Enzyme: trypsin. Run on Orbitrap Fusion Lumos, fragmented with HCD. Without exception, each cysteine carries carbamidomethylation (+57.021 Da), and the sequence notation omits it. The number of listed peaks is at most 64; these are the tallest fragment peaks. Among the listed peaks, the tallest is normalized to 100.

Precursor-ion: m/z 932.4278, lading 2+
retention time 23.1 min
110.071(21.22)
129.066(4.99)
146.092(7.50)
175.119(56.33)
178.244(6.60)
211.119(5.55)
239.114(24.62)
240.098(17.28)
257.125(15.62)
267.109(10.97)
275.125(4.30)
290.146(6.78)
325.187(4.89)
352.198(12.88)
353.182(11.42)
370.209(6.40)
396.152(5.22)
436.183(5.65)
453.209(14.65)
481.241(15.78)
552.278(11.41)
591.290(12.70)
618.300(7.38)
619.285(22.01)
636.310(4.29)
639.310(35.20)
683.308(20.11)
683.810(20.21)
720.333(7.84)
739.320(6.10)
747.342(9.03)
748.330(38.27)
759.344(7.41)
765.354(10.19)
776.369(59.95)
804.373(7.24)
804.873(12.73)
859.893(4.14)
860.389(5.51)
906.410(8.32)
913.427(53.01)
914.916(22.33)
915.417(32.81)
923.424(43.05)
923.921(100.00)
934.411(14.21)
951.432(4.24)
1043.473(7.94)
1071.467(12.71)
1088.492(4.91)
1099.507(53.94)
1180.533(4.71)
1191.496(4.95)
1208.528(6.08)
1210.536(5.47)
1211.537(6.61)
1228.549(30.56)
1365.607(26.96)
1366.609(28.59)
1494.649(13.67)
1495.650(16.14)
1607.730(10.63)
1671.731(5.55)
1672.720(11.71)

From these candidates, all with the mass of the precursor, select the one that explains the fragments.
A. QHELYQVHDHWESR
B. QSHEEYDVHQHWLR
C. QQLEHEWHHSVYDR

Answer: C
Number of matched b and y ions: 1 for A, 1 for B and 20 for C.

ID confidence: secure
Peak labels:
| m/z | ion |
|---|---|
| 110.071 | immonium H |
| 175.119 | y(1) |
| 239.114 | b(2)-H2O |
| 240.098 | b(2)-NH3 |
| 257.125 | b(2) |
| 267.109 | EH internal |
| 275.125 | HH internal |
| 290.146 | y(2) |
| 352.198 | b(3)-H2O |
| 353.182 | b(3)-NH3 |
| 370.209 | b(3) |
| 396.152 | EHE internal |
| 436.183 | y(3)-NH3 |
| 453.209 | y(3) |
| 481.241 | b(4)-H2O |
| 552.278 | y(4) |
| 618.300 | b(5)-H2O |
| 619.285 | b(5)-NH3 |
| 636.310 | b(5) |
| 639.310 | y(5) |
| 683.308 | y(10)++ |
| 683.810 | y(10)++ isotope |
| 739.320 | y(11)-NH3++ |
| 747.342 | b(6)-H2O |
| 748.330 | b(6)-NH3 |
| 759.344 | y(6)-NH3 |
| 765.354 | b(6) |
| 776.369 | y(6) |
| 804.373 | y(12)++ |
| 804.873 | y(12)++ isotope |
| 859.893 | y(13)-NH3++ |
| 860.389 | y(13)-NH3++ isotope |
| 913.427 | y(7) |
| 923.424 | prec-H2O++ |
| 923.921 | prec-NH3++ |
| 934.411 | b(7)-NH3 |
| 951.432 | b(7) |
| 1071.467 | b(8)-NH3 |
| 1088.492 | b(8) |
| 1099.507 | y(8) |
| 1208.528 | b(9)-NH3 |
| 1210.536 | y(9)-H2O |
| 1211.537 | y(9)-H2O isotope |
| 1228.549 | y(9) |
| 1365.607 | y(10) |
| 1366.609 | y(10) isotope |
| 1494.649 | y(11) |
| 1495.650 | y(11) isotope |
| 1607.730 | y(12) |
| 1671.731 | b(13)-H2O |
| 1672.720 | b(13)-NH3 |